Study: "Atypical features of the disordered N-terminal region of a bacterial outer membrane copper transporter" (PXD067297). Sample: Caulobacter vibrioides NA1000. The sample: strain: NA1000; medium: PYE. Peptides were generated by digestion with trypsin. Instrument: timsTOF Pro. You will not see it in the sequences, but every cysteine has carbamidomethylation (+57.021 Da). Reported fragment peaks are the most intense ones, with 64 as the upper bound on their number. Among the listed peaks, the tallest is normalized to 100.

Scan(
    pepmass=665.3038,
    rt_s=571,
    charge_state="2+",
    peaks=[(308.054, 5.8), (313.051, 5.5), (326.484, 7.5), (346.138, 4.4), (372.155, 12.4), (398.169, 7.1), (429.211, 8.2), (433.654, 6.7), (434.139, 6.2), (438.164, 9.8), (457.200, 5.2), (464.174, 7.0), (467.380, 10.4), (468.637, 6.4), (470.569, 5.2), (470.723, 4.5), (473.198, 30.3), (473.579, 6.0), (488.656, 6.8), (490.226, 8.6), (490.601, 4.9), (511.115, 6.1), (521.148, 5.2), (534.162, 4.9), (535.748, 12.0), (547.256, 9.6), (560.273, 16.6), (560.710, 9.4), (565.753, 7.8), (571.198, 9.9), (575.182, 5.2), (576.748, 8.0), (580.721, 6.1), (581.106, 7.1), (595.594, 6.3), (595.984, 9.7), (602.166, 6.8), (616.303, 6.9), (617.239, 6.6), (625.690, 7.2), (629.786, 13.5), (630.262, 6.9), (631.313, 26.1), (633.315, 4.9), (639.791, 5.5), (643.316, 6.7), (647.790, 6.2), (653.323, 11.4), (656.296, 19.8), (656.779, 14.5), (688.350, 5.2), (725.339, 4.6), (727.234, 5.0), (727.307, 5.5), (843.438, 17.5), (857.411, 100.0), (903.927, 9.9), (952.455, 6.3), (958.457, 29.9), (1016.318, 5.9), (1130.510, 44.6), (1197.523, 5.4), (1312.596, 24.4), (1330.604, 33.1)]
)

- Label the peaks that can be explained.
  372.155 b(4), 429.211 y(7)^2, 470.723 y(8)-18^2, 473.198 b(5), 560.273 y(4), 565.753 y(10)^2, 629.786 y(11)^2, 631.313 y(5), 656.296 parent-18^2, 857.411 y(7), 958.457 y(8), 1130.510 y(10)

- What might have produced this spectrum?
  {"AQGDTPEAEQQR": 0.99}

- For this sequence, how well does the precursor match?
  Since the calculated m/z is 665.3051, the error works out to -2.0 ppm.